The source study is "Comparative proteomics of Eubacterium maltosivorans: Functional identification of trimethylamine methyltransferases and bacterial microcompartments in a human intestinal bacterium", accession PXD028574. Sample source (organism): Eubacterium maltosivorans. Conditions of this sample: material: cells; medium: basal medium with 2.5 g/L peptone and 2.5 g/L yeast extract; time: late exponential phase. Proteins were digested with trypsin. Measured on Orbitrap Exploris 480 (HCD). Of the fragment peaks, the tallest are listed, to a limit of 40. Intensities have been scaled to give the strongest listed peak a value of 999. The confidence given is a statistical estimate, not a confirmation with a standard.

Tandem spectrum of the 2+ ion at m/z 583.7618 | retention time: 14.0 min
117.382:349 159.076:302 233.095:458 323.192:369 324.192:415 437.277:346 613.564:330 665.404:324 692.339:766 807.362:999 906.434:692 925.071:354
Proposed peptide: EMVDTIC[Propionamide]ER
ID confidence: outside chance
Precursor neutral mass: 1165.509 Da
Peaks accounted for: {"692.339": "y5", "807.362": "y6", "906.434": "y7", "233.095": "a2"}